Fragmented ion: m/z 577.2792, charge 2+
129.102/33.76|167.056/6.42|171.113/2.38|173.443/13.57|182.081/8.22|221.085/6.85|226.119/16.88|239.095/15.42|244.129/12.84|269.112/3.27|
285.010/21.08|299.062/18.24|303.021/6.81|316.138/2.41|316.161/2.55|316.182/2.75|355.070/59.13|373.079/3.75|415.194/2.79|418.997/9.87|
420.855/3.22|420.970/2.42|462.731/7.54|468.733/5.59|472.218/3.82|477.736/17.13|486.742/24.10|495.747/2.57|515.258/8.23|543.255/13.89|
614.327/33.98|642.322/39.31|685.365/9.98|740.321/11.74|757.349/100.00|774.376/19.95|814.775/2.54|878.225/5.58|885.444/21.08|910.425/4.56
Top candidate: REEGAVDKSY
Match confidence: 0.99
Modified residues: none | Chemical formula: C48H76N14O19 | Precursor error: +2.4 ppm | Matched intensity: 52% | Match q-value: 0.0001 | From protein: Condensin-2 complex subunit G2 (NCAPG2, Q86XI2) | Protein positions: 697-706 | Protein's organism: Homo sapiens | Order taken from the database: R1-E3
Explained peaks: internal AV 171.113 | y1 182.081 | internal DK 244.129 | y2 269.112 | b3 415.194 | b4 472.218 | b9-H2O(2+) 477.736 | b9(2+) 486.742 | a5 515.258 | b5 543.255 | a6 614.327 | b6 642.322 | b7-NH3 740.321 | b7 757.349 | b8 885.444

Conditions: The sample is from Homo sapiens. Enzyme: none (no digestion step). These spectra were measured on Orbitrap Fusion.